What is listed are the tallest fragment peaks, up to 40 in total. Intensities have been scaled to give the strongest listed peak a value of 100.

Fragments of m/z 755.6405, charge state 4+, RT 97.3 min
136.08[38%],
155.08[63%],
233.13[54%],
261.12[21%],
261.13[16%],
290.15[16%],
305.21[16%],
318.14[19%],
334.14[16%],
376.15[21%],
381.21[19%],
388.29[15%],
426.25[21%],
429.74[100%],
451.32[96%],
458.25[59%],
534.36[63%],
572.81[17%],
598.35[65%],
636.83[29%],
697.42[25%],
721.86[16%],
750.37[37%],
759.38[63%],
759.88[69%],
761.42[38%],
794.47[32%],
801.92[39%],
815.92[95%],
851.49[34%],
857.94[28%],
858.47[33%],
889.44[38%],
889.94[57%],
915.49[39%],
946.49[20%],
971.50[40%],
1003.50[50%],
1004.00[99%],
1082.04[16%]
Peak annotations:
451.32  y1 +K[+304.2071]
598.35  y2 +M[+15.9949]
761.42  y3 +Y
381.21  y3++
858.47  y4 +P
429.74  y4++
915.49  y5 +G
458.25  y5++
636.83  b4++
759.38  b7++ +TSG
815.92  b8++ +L
889.44  b9++ +M[+15.9949]
1003.50  b11++ +LD
534.36  y2-CH4SO
697.42  y3-CH4SO
794.47  y4-CH4SO
851.49  y5-CH4SO
426.25  y5-CH4SO++
721.86  b6-H2O++
750.37  b7-H2O++
155.08  internal-GP
233.13  internal-PY-CO
261.12  internal-PY
261.13  internal-LM[+15.9949]
318.14  internal-GPY
376.15  internal-M[+15.9949]LD
136.08  imm. Y
305.21  whole tag
759.88  b7++ isotope
889.94  b9++ isotope
1004.00  b11++ isotope
Suggested sequence: [+304.2071]-Y[+79.9663]YK[+304.2071]ETSGLM[+15.9949]LDVGPYM[+15.9949]K[+304.2071]
Match confidence: possible
Other possibilities: [+304.2071]-YY[+79.9663]K[+304.2071]ETSGLM[+15.9949]LDVGPYM[+15.9949]K[+304.2071] [possible]
Organism: Homo sapiens
Observed mass: 3018.533 Da

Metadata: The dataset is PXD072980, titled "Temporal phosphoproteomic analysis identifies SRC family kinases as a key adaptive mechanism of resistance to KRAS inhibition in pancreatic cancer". The sample originates from Homo sapiens. Sample conditions: material: pancreatic cancer cells. Proteins were subjected to digestion with trypsin. These are HCD spectra acquired on Orbitrap Exploris 480.